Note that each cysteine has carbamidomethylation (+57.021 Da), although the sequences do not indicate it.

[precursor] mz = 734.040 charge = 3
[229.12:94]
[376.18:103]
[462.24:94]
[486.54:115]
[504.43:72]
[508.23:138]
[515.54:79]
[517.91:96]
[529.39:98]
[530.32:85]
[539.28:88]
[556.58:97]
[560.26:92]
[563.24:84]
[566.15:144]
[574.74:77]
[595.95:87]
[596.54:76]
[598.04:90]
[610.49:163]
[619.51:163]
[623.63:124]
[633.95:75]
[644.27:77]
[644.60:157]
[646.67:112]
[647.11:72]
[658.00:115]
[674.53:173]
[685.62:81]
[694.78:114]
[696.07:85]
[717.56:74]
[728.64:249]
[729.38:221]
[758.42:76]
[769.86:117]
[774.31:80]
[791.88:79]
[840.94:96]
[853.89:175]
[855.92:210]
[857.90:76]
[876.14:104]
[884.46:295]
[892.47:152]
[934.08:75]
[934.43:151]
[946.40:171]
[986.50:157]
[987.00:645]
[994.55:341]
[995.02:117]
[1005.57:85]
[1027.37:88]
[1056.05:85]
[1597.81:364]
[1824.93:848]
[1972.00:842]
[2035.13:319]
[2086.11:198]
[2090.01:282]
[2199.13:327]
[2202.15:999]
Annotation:
m/z 892.47: y8
m/z 1005.57: y9 +L
m/z 1597.81: y13
m/z 884.46: y15^2+ +GI
m/z 1824.93: y16 +G
m/z 1972.00: y17 +F
m/z 986.50: y17^2+
m/z 658.00: y17^3+
m/z 229.12: b2 +ID
m/z 376.18: b3 +F
Candidate peptides:
1. IDFGGIYYEHLPSGELYVK (strong)
PTMs: none | Formula: C105H150N22O30 | Calculated mass: 2199.0888 Da

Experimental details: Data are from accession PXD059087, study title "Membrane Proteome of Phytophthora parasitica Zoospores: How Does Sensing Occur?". Source organism: Phytophthora nicotianae. Experimental condition: material: zoospore flagella membrane fraction; time: zoospore stage; medium: V8 liquid medium, then 2% water agar for 7 days, zoospores released in water; extract: membrane-enriched (Mem-PER), SDS-PAGE gel band in-gel tryptic digest. Proteolytic enzyme: trypsin. The mass spectrometer used for acquisition was timsTOF Pro.